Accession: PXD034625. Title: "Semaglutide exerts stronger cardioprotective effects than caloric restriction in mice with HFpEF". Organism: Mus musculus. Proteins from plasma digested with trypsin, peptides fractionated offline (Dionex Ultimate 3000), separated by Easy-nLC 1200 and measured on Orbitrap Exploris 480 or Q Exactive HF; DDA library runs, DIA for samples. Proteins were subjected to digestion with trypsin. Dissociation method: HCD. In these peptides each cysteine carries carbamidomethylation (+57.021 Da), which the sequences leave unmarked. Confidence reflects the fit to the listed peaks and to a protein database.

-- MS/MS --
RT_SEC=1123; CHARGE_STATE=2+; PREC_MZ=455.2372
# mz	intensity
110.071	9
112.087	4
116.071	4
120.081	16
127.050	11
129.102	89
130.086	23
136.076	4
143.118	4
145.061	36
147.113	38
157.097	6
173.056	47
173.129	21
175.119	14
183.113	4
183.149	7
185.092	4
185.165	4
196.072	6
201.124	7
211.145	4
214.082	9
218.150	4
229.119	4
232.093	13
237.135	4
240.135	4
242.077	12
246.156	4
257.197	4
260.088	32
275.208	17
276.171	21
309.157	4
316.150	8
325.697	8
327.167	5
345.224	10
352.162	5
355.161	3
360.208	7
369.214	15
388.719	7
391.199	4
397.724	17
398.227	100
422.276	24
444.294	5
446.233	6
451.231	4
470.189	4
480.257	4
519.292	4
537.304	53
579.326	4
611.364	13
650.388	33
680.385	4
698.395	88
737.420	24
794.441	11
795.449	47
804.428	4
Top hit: DGSLDFKK
P(correct): 99%
Could also be: -
Modifications: none
Chemical formula: C40H64N10O14
Calculated monoisotopic mass: 908.4603 Da
Error: -0.5 ppm
Source protein: Fibrinogen gamma chain (Fgg, Q8VCM7)
Neutral mass: 908.460 Da
Fragment assignments: 120.08 imm(F), 129.10 y1-H2O, 130.09 y1-NH3, 145.06 a2, 147.11 y1, 173.06 b2, 173.13 internal-SL-CO, 183.11 internal-SL-H2O, 201.12 internal-SL, 229.12 internal-LD, 232.09 a3, 242.08 b3-H2O, 257.20 y2-H2O, 260.09 b3, 275.21 y2, 276.17 internal-FK, 316.15 internal-SLD, 325.70 y5++, 355.16 b4-H2O, 360.21 y6-H2O++, 369.21 y6++, 388.72 y7-H2O++, 391.20 internal-DFK, 397.72 y7++, 422.28 y3, 446.23 prec-H2O++, 470.19 b5-H2O, 519.29 y4-H2O, 537.30 y4, 650.39 y5, 737.42 y6, 794.44 y7